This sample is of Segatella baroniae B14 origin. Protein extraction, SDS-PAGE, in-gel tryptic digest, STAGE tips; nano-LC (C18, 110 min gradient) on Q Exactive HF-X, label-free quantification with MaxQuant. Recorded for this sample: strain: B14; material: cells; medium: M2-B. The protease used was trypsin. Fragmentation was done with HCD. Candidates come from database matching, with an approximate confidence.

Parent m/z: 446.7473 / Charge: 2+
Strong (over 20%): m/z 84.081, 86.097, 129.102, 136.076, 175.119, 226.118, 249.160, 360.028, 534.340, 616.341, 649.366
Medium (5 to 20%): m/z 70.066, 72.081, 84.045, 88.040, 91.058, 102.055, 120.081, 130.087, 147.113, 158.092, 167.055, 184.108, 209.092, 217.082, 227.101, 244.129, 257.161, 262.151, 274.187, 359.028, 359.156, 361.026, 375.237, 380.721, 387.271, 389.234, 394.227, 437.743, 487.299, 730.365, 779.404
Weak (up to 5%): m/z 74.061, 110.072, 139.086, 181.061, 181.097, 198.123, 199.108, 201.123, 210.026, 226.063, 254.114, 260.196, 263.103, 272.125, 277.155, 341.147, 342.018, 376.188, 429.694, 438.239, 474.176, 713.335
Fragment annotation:
175.119 → y1 +R
274.187 → y2 +V
387.271 → y3 +L
534.340 → y4 +F
649.366 → y5 +D
389.234 → y6^2+ +K
244.129 → b2 +DK
359.156 → b3 +D
158.092 → y1-17
257.161 → y2-17
380.721 → y6-17^2+
226.118 → b2-18
227.101 → b2-17
341.147 → b3-18
88.040 → a1
437.743 → prec-18^2+
438.239 → prec-17^2+
263.103 → internal DF
376.188 → internal DFL
72.081 → immonium V
84.081 → immonium K-17
86.097 → immonium L/I
120.081 → immonium F
Top hit: DKDFLVR - near certain
Modified residues: none | Calculated monoisotopic mass: 891.4814 Da | Precursor error: -1.5 ppm | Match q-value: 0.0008 | From protein: phosphoglycolate phosphatase (PBR_1011, D8DV75) | Protein positions: 219-225 | Organism: Segatella baroniae